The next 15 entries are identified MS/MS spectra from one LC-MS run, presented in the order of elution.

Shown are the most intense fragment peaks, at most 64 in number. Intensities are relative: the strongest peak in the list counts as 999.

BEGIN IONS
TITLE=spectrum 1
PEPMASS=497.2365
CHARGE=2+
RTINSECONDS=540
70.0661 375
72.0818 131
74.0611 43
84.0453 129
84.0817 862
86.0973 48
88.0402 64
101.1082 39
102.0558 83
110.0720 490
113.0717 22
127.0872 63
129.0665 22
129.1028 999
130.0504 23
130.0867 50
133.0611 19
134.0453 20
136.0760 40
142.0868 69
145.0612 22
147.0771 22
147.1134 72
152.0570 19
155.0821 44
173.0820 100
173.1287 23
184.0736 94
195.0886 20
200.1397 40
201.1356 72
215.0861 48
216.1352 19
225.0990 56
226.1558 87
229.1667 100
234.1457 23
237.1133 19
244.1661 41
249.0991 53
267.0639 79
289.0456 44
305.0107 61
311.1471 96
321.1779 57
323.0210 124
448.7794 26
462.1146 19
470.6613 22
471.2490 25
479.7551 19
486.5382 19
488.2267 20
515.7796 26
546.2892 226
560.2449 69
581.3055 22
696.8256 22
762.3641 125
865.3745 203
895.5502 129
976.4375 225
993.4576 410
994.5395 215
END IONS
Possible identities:
1. KCSEPQSSK (0.99)
Modified residues: none
Protein's organism: Homo sapiens
Order not shown by the fragments: S3-E4, P5-Q6
Assignments: 147.1134 (y1), 234.1457 (y2), 321.1779 (y3), 546.2892 (y5), 762.3641 (y7), 865.3745 (y8), 129.1028 (y1-H2O), 130.0867 (y1-NH3), 216.1352 (y2-H2O), 215.0861 (b2-NH3), 101.1082 (a1), 70.0661 (imm(P)), 84.0453 (imm(E-H2O)), 84.0817 (imm(K-NH3)), 102.0558 (imm(E))

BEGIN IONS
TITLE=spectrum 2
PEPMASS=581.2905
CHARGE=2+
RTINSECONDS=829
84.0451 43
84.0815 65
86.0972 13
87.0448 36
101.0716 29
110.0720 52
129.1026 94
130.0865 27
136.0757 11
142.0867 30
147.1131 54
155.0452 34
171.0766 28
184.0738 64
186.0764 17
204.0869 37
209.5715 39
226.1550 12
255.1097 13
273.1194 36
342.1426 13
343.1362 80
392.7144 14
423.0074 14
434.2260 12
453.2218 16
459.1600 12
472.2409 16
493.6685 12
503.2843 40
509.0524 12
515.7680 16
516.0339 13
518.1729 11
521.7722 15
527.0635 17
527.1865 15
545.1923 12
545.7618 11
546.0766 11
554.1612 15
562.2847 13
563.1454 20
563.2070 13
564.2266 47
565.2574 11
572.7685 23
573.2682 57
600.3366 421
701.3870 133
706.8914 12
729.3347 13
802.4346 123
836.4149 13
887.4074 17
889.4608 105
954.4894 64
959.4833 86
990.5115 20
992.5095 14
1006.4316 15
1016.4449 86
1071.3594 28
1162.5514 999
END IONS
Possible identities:
1. GNTSTTPPTSAK (0.99)
Modified residues: none
Protein's organism: Homo sapiens
Order not shown by the fragments: G1-N2, P8-A11
Assignments: 147.1131 (y1), 503.2843 (y5), 600.3366 (y6), 701.3870 (y7), 802.4346 (y8), 889.4608 (y9), 990.5115 (y10), 273.1194 (b3), 129.1026 (y1-H2O), 130.0865 (y1-NH3), 392.7144 (y8-H2O^2), 155.0452 (b2-NH3), 255.1097 (b3-H2O), 342.1426 (b4-H2O), 84.0815 (imm(K-NH3))
Probably co-isolated: RSMPEQTGEK, charge 2, m/z 581.78; its peaks: 434.2260 (y4), 562.2847 (y5), 729.3347 (b6), 887.4074 (b8), 1016.4449 (b9)

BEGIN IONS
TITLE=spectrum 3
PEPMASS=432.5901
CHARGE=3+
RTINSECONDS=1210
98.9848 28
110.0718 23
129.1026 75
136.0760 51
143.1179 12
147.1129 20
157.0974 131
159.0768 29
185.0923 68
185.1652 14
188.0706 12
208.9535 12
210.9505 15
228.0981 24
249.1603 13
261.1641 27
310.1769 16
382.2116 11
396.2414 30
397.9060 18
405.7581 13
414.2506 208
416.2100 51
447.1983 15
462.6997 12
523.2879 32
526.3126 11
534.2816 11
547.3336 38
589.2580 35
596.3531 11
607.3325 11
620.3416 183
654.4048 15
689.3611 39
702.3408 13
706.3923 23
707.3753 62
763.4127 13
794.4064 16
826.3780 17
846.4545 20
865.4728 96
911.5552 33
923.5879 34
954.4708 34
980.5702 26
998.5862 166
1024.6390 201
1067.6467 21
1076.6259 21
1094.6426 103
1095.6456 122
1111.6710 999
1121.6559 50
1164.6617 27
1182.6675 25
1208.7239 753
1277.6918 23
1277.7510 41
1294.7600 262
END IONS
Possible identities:
1. SPSTLRKHTRL (0.99)
Modified residues: none
Protein's organism: Homo sapiens
Order not shown by the fragments: H8-R10
Assignments: 526.3126 (y4), 654.4048 (y5), 405.7581 (y6^2), 923.5879 (y7), 1024.6390 (y8), 1111.6710 (y9), 1208.7239 (y10), 185.0923 (b2), 1164.6617 (b10), 1094.6426 (y9-NH3), 547.3336 (y9-H2O^2), 596.3531 (y10-NH3^2), 157.0974 (a2), 110.0718 (imm(H)), 1095.6456 (y9-NH3 isotope)

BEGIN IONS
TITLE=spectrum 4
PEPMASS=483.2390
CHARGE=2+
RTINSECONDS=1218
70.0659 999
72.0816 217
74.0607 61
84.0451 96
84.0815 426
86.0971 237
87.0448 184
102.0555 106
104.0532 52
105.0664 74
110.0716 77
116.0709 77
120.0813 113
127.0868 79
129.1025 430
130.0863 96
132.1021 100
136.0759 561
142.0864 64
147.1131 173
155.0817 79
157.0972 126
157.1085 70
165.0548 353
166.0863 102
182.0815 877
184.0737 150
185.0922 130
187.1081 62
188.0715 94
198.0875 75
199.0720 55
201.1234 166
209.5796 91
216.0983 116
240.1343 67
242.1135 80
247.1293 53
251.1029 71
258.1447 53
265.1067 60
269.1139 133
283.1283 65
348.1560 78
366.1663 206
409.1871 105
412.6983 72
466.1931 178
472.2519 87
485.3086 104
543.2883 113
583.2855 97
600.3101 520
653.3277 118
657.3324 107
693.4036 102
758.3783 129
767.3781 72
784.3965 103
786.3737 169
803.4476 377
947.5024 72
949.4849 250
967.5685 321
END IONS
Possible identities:
1. KSQQAGPSY (0.99)
Modified residues: none
Protein's organism: Homo sapiens
Order not shown by the fragments: K1-Q4
Assignments: 182.0815 (y1), 269.1139 (y2), 366.1663 (y3), 472.2519 (b4), 543.2883 (b5), 600.3101 (b6), 784.3965 (b8), 251.1029 (y2-H2O), 348.1560 (y3-H2O), 583.2855 (b6-NH3), 242.1135 (internal GPS), 70.0659 (imm(P)), 84.0451 (imm(Q-NH3)), 84.0815 (imm(K-NH3)), 136.0759 (imm(Y))

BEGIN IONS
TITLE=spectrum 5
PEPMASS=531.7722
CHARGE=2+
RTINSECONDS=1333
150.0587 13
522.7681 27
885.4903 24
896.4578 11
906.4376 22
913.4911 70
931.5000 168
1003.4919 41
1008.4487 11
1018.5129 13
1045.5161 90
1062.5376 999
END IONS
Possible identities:
1. RPRVSSTEM (0.90)
Modified residues: none
Protein's organism: Homo sapiens
Order not shown by the fragments: P2-E8
Assignments: 150.0587 (y1), 906.4376 (y8), 913.4911 (b8), 896.4578 (b8-NH3), 885.4903 (a8), 522.7681 (precursor-H2O^2), 1062.5376 (precursor)

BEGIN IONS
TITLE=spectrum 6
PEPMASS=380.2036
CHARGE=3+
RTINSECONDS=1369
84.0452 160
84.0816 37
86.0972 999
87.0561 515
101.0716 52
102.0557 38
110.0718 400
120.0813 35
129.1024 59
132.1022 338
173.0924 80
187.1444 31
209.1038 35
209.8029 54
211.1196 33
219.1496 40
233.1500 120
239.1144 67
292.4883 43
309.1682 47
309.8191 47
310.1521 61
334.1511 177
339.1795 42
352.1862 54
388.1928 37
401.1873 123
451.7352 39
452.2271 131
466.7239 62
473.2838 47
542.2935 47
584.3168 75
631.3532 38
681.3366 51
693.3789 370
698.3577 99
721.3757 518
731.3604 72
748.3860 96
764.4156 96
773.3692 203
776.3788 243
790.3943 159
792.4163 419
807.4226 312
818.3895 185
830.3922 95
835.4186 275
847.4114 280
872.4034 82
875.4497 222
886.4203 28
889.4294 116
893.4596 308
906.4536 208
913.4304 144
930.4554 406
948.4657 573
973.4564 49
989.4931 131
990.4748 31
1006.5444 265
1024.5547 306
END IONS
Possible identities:
1. NPRTQTHATL (0.99)
Modified residues: none
Protein's organism: Homo sapiens
Order not shown by the fragments: P2-Q5
Assignments: 132.1022 (y1), 233.1500 (y2), 542.2935 (y5), 1024.5547 (y9), 698.3577 (b6), 835.4186 (b7), 906.4536 (b8), 1006.5444 (y9-H2O), 452.2271 (b4-NH3), 681.3366 (b6-NH3), 818.3895 (b7-NH3), 889.4294 (b8-NH3), 989.4931 (b9-H2O), 990.4748 (b9-NH3), 87.0561 (a1), 807.4226 (a7), 173.0924 (internal AT), 209.1038 (internal HA), 211.1196 (internal TH-CO), 239.1144 (internal TH), 310.1521 (internal THA), 584.3168 (internal PRTQT), 721.3757 (internal PRTQTH), 84.0452 (imm(Q-NH3)), 86.0972 (imm(L/I)), 101.0716 (imm(Q)), 110.0718 (imm(H))

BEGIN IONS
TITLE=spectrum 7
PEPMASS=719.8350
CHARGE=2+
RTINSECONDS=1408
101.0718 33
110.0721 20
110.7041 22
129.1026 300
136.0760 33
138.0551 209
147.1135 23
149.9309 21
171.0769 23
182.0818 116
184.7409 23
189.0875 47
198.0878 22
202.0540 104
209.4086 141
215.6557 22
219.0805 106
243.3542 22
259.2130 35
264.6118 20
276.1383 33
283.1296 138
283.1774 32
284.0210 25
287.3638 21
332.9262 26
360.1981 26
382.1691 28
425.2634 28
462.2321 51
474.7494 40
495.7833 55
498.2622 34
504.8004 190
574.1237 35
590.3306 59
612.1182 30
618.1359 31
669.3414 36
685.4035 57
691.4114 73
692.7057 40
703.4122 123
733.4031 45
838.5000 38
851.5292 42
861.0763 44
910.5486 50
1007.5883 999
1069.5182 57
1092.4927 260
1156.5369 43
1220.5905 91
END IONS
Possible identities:
1. AM(ox)KPPGAQGSQSTY (0.90)
Modified residues: oxidation on M2
Protein's organism: Homo sapiens
Order not shown by the fragments: A1-M2, P4-A7, Q8-Q11
Assignments: 182.0818 (y1), 283.1296 (y2), 1092.4927 (y11), 1220.5905 (y12), 219.0805 (b2), 669.3414 (b7), 1069.5182 (b11), 1156.5369 (b12), 283.1774 (b3-CH4SO), 733.4031 (b8-CH4SO), 462.2321 (b10-H2O^2), 101.0718 (imm(Q)), 136.0760 (imm(Y))

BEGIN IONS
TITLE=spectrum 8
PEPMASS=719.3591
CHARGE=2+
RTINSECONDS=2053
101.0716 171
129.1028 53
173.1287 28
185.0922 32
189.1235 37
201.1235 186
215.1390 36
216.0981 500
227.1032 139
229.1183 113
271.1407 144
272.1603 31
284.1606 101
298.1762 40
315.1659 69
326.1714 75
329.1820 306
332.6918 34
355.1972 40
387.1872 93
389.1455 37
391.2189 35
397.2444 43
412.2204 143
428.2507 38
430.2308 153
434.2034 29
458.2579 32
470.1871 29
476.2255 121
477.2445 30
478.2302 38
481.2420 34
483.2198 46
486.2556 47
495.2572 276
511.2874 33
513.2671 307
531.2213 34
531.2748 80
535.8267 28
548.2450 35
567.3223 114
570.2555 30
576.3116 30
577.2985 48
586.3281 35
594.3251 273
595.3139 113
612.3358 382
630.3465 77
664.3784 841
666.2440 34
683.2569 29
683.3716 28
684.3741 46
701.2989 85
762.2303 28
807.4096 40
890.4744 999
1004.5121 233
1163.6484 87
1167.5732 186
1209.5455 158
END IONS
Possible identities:
1. AAQYNPEPPPPRT (0.90)
Modified residues: none
Protein's organism: Homo sapiens
Order not shown by the fragments: A1-Q3, P6-E7, P9-T13
Assignments: 567.3223 (y5), 664.3784 (y6), 332.6918 (y6^2), 890.4744 (y8), 1004.5121 (y9), 1167.5732 (y10), 271.1407 (b3), 434.2034 (b4), 548.2450 (b5), 531.2213 (b5-NH3), 101.0716 (imm(Q))

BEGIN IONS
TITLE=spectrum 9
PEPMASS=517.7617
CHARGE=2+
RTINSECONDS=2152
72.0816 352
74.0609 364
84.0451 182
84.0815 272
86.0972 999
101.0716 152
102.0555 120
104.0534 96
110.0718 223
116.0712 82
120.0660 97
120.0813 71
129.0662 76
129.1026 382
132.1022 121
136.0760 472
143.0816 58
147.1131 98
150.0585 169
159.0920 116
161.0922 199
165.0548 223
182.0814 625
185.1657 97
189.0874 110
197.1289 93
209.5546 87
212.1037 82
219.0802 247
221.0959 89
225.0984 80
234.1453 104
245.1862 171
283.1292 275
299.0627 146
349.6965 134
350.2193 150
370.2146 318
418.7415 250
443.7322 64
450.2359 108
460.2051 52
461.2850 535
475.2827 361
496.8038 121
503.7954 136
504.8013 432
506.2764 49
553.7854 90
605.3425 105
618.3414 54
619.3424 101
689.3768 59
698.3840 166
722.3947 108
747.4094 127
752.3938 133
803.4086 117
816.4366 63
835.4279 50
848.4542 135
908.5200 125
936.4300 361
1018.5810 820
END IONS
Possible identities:
1. LVHSSVETY (0.90)
Modified residues: none
Protein's organism: Homo sapiens
Order not shown by the fragments: L1-H3, S4-E7
Assignments: 182.0814 (y1), 283.1292 (y2), 350.2193 (b3), 752.3938 (b7), 506.2764 (b5-H2O), 605.3425 (b6-H2O), 835.4279 (b8-H2O), 185.1657 (a2), 72.0816 (imm(V)), 74.0609 (imm(T)), 84.0451 (imm(E-H2O)), 86.0972 (imm(L/I)), 102.0555 (imm(E)), 110.0718 (imm(H)), 136.0760 (imm(Y))

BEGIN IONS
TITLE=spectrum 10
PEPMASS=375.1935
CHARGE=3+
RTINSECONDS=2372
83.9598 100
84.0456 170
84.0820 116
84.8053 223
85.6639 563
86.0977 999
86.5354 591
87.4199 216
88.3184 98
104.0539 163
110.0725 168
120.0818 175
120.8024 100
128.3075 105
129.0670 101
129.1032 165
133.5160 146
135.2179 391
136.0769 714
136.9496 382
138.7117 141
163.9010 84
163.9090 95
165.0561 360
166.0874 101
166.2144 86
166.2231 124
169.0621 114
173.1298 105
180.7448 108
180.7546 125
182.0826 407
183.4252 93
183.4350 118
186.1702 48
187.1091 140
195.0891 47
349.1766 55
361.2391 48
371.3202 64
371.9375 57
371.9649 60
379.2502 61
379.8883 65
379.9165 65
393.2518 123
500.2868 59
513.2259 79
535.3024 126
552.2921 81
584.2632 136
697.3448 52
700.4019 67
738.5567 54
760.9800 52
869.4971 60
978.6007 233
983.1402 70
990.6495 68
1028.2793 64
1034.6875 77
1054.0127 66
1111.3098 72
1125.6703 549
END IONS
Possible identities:
1. GQQLLAHGHY (0.90)
Modified residues: none
Protein's organism: Homo sapiens
Order not shown by the fragments: G1-L4, H7-H9
Assignments: 182.0826 (y1), 513.2259 (y4), 584.2632 (y5), 697.3448 (y6), 349.1766 (y6^2), 169.0621 (b2-NH3), 84.0456 (imm(Q-NH3)), 86.0977 (imm(L/I)), 110.0725 (imm(H)), 136.0769 (imm(Y))

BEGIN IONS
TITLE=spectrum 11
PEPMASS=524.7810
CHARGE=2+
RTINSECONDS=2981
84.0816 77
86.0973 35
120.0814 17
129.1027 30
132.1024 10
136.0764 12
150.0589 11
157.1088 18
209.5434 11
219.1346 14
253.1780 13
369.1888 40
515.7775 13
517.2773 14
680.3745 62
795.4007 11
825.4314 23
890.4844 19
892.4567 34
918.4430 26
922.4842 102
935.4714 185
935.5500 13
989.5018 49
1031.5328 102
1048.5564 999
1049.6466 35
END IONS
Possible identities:
1. RPDSRFASL (0.90)
Modified residues: none
Protein's organism: Homo sapiens
Order not shown by the fragments: S4-A7
Assignments: 132.1024 (y1), 219.1346 (y2), 680.3745 (y6), 795.4007 (y7), 892.4567 (y8), 369.1888 (b3), 515.7775 (precursor-H2O^2), 1048.5564 (precursor), 86.0973 (imm(L/I)), 120.0814 (imm(F))

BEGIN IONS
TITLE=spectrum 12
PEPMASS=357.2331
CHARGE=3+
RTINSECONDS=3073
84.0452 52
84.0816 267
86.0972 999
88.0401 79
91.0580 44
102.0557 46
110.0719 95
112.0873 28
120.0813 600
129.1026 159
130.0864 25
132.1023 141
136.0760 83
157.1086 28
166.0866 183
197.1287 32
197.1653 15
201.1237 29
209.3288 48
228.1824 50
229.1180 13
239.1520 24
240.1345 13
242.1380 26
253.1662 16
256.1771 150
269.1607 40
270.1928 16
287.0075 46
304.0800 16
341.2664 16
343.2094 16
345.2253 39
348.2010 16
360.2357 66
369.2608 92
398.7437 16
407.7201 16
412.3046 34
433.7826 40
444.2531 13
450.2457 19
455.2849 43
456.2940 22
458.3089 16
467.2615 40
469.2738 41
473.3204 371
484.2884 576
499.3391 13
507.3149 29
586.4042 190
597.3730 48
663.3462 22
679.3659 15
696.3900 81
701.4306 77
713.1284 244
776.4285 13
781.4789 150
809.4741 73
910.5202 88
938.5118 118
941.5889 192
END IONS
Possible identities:
1. RVIDILRGK (0.99)
Modified residues: none
Protein's organism: Homo sapiens
Order not shown by the fragments: R1-V2, G8-K9
Assignments: 360.2357 (y3), 473.3204 (y4), 586.4042 (y5), 701.4306 (y6), 256.1771 (b2), 369.2608 (b3), 484.2884 (b4), 597.3730 (b5), 433.7826 (b7^2), 129.1026 (y1-H2O), 130.0864 (y1-NH3), 343.2094 (y3-NH3), 456.2940 (y4-NH3), 239.1520 (b2-NH3), 467.2615 (b4-NH3), 228.1824 (a2), 341.2664 (a3), 201.1237 (internal ID-CO), 229.1180 (internal ID), 270.1928 (internal LR), 455.2849 (internal IDIL), 84.0816 (imm(K-NH3)), 86.0972 (imm(L/I)), 88.0401 (imm(D)), 112.0873 (imm(R-NH3))

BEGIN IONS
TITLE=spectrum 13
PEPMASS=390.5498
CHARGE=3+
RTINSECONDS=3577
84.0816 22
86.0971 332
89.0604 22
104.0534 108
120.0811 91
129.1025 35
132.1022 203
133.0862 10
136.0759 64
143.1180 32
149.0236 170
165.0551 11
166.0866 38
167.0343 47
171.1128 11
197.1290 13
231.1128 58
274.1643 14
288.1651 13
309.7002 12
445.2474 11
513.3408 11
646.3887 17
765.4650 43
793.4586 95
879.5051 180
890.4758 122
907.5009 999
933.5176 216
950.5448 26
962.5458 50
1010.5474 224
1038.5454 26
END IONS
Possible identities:
1. RPRHVFNML (0.99)
Modified residues: none
Protein's organism: Homo sapiens
Order not shown by the fragments: R1-H4
Assignments: 132.1022 (y1), 274.1643 (b4^2), 646.3887 (b5), 793.4586 (b6), 907.5009 (b7), 1038.5454 (b8), 890.4758 (b7-NH3), 445.2474 (b7-H2O^2), 765.4650 (a6), 879.5051 (a7), 1010.5474 (a8), 86.0971 (imm(L/I)), 104.0534 (imm(M)), 120.0811 (imm(F))

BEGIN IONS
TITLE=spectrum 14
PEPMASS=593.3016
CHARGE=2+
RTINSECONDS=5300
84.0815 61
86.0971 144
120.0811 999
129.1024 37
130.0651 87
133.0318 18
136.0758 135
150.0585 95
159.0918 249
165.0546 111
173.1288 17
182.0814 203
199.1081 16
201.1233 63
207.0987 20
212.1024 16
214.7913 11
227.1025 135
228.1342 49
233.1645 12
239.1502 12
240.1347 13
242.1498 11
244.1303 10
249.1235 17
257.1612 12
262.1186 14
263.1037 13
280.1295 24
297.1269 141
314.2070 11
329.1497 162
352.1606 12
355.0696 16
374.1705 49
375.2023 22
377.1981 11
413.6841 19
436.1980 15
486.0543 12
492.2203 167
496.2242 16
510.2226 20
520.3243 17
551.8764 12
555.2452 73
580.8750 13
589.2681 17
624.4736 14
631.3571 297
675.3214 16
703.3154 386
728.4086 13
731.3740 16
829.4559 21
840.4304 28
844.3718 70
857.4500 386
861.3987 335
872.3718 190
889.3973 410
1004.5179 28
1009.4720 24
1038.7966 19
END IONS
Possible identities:
1. KQFGGLPEFY (0.99)
Modified residues: none
Protein's organism: Homo sapiens
Order not shown by the fragments: K1-Q2, F3-L6
Assignments: 182.0814 (y1), 329.1497 (y2), 555.2452 (y4), 257.1612 (b2), 631.3571 (b6), 728.4086 (b7), 857.4500 (b8), 1004.5179 (b9), 239.1502 (b2-H2O), 240.1347 (b2-NH3), 840.4304 (b8-NH3), 829.4559 (a8), 199.1081 (internal PE-CO), 227.1025 (internal PE), 228.1342 (internal GGL), 262.1186 (internal FGG), 374.1705 (internal PEF), 375.2023 (internal FGGL), 84.0815 (imm(K-NH3)), 86.0971 (imm(L/I)), 120.0811 (imm(F)), 136.0758 (imm(Y))

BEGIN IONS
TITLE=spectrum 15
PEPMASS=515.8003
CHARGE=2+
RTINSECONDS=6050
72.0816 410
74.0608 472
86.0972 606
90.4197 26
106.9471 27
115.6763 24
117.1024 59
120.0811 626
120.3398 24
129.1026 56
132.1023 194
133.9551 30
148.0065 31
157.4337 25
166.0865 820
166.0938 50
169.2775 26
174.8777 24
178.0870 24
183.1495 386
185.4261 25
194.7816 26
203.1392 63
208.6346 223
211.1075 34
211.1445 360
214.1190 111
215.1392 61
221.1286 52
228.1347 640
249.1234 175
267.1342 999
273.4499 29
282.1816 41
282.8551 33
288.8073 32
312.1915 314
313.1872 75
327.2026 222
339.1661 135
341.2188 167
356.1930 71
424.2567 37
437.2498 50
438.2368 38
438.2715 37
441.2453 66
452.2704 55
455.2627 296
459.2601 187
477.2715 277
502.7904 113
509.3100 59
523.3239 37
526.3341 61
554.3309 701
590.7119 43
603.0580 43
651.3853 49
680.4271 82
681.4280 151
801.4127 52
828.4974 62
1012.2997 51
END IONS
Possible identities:
1. VQINVPITF (0.99)
Modified residues: none
Protein's organism: Homo sapiens
Order not shown by the fragments: V1-Q2
Assignments: 166.0865 (y1), 267.1342 (y2), 477.2715 (y4), 228.1347 (b2), 341.2188 (b3), 455.2627 (b4), 554.3309 (b5), 651.3853 (b6), 249.1234 (y2-H2O), 459.2601 (y4-H2O), 211.1075 (b2-NH3), 437.2498 (b4-H2O), 438.2368 (b4-NH3), 526.3341 (a5), 183.1495 (internal PI-CO), 211.1445 (internal PI), 214.1190 (internal NV), 215.1392 (internal IT), 312.1915 (internal PIT), 327.2026 (internal INV), 356.1930 (internal QIN), 424.2567 (internal INVP), 72.0816 (imm(V)), 74.0608 (imm(T)), 86.0972 (imm(L/I)), 120.0811 (imm(F))

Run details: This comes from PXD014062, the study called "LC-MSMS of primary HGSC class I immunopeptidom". The sample was obtained from Homo sapiens. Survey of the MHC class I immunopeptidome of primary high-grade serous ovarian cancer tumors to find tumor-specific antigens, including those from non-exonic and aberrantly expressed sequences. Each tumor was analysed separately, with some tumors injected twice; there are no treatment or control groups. Conditions of this sample: material: ovarian tumor tissue; clinical group: high-grade serous ovarian carcinoma; extract: MHC class I immunoprecipitated peptides (W6/32). Sample preparation did not include digestion with a protease. Instrument of acquisition: Q Exactive HF.